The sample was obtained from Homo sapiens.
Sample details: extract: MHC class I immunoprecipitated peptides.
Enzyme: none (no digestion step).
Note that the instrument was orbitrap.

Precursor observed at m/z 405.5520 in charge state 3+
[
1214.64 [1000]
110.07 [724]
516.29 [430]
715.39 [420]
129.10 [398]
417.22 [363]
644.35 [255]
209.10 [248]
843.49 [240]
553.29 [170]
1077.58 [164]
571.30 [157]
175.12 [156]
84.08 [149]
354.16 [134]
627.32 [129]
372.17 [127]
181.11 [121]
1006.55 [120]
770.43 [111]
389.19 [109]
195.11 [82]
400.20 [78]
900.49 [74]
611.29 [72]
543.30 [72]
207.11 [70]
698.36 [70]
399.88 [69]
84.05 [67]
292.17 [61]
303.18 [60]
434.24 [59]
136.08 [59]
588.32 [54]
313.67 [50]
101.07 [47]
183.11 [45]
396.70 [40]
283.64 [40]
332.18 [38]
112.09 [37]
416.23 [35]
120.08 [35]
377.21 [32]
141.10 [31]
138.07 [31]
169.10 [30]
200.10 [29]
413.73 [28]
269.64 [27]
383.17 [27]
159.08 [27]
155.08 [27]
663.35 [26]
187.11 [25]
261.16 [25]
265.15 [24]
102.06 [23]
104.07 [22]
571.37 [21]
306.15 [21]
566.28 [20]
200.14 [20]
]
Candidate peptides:
1) HAYKAQVNQR | very strong
Chemical formula: C52H83N19O15
Explained intensity: 78%
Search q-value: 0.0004
Protein match: Abnormal spindle-like microcephaly-associated protein (ASPM, Q8IZT6)
Position in protein: 1786-1795
Residues the ladder does not order: none
Peak assignments: {"84.05": "imm. Q-17", "84.08": "imm. K-17", "101.07": "imm. Q", "110.07": "imm. H", "112.09": "imm. R-17", "136.08": "imm. Y", "175.12": "y1", "181.11": "a2", "200.10": "int. AQ", "200.14": "int. KA", "209.10": "b2", "292.17": "int. YK", "303.18": "y2", "354.16": "b3-18", "372.17": "b3", "399.88": "precursor-17^3+", "400.20": "y3-17", "413.73": "y7-17^2+", "417.22": "y3", "434.24": "int. AYKA", "516.29": "y4", "543.30": "a5", "553.29": "b5-18", "571.30": "b5", "627.32": "y5-17", "644.35": "y5", "698.36": "y6-17", "715.39": "y6", "843.49": "y7", "1006.55": "y8", "1077.58": "y9", "1214.64": "precursor"}